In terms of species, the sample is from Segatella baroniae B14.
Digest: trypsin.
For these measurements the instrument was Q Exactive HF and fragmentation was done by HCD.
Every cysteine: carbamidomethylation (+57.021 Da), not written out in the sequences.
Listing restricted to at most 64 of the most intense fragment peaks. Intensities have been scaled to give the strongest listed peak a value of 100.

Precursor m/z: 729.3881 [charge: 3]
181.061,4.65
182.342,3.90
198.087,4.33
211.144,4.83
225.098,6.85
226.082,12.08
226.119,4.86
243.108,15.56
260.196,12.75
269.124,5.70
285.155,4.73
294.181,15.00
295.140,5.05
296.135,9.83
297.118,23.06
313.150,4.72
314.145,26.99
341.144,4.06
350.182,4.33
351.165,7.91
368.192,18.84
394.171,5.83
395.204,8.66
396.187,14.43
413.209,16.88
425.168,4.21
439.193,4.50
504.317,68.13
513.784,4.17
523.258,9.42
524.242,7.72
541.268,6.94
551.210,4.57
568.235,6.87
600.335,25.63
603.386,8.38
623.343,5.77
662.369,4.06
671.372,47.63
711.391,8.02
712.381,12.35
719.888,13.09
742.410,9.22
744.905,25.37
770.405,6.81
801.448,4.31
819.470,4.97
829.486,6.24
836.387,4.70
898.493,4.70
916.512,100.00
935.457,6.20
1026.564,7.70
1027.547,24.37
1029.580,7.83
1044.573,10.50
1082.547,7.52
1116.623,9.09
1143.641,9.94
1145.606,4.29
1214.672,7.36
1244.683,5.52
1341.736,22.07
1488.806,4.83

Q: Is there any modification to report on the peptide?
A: Negative.

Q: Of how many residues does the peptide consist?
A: It contains 21 residues.

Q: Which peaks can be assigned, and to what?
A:
260.196	y2 +LK
600.335	y5 +PQD
916.512	y8 +STK
1116.623	y10 +SI
1244.683	y12 +GA
1341.736	y13 +P
671.372	y13++
1488.806	y14 +F
744.905	y14++
801.448	y15++ +I
285.155	b3 +IGN
898.493	y8-H2O
662.369	y13-H2O++
439.193	b5-NH3
568.235	b6-NH3
226.119	int(PGA)
313.150	int(PGAS)
341.144	int(PQD)

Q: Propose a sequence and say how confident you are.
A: IGNGNEIFPGASISTKPQDLK, 99%
Another precursor seems to contribute: QNAVQPSEVPIFK (2+), giving b2 243.108, y2 294.181, b3 314.145, y4 504.317, y5 603.386, y9 1044.573, y10 1143.641, y11 1214.672